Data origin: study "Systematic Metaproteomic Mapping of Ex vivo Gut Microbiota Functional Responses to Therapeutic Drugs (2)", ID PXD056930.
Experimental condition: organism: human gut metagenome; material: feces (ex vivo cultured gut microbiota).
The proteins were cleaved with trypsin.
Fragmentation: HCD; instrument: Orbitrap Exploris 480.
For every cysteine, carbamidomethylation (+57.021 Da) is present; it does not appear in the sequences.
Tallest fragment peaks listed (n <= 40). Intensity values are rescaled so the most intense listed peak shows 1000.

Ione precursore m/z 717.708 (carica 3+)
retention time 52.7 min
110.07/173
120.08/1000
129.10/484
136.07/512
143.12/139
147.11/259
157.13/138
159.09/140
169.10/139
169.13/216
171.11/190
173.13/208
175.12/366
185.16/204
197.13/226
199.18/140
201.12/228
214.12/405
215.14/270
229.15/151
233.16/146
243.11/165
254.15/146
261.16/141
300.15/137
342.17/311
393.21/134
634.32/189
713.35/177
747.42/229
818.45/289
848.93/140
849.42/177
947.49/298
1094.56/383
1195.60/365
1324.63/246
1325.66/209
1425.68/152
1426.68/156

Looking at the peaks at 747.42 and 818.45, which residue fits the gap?
Gap of 71.03 observed, consistent with residue mass 71.04 for alanine (A).

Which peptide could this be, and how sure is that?
VNQIGTLTETFEAIEMAKR
Confidence in the match: secure

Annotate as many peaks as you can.
120.08 (F immonium) | 143.12 (internal-IG-CO) | 171.11 (internal-IG) | 175.12 (y1) | 197.13 (internal-TL-H2O) | 214.12 (b2) | 215.14 (internal-TL) | 243.11 (internal-NQ) | 342.17 (b3) | 634.32 (y5) | 713.35 (y12^2+) | 747.42 (y6) | 818.45 (y7) | 848.93 (y15^2+) | 849.42 (y15^2+ iso1) | 947.49 (y8) | 1094.56 (y9) | 1195.60 (y10) | 1324.63 (y11) | 1425.68 (y12) | 1426.68 (y12 iso1)

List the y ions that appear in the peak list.
y1, y5, y6, y7, y8, y9, y10, y11, y12 and y15.

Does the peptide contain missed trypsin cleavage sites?
The count is 1, after K18.